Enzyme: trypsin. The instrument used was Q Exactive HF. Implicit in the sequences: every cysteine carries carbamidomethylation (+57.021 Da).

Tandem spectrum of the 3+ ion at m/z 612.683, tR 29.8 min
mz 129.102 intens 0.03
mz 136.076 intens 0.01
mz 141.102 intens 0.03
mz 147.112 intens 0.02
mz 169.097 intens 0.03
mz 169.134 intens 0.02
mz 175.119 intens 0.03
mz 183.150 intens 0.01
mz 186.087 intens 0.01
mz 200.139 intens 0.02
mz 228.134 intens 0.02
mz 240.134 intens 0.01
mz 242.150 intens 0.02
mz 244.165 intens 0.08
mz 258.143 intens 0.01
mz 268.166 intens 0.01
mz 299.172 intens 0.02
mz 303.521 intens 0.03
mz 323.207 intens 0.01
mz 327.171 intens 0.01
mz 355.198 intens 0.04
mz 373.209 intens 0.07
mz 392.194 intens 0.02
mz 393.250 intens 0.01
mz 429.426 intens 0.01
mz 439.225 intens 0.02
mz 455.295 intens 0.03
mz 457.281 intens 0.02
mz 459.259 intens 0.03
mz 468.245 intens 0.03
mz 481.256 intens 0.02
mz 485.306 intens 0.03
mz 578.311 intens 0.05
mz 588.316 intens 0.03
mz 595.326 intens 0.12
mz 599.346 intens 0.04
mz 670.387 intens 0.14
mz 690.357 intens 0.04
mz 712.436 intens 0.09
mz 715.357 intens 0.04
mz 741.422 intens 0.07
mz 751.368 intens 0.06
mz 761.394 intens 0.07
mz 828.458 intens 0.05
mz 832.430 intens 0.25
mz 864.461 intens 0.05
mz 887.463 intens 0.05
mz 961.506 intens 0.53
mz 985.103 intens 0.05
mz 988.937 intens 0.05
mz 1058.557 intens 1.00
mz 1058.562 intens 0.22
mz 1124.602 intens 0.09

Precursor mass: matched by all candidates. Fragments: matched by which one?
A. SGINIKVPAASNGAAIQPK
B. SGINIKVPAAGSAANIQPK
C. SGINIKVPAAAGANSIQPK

B: SGINIKVPAAGSAANIQPK. The b and y ion matches total 6 for A, 10 for B and 6 for C.

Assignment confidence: secure
Ions assigned: 129.102 [y1-H2O] | 147.112 [y1] | 240.134 [b3-H2O] | 244.165 [y2] | 258.143 [b3] | 355.198 [y3-NH3] | 468.245 [b5-NH3] | 485.306 [y4] | 599.346 [y5] | 670.387 [y6] | 712.436 [b7] | 741.422 [y7] | 828.458 [y8] | 1124.602 [y12]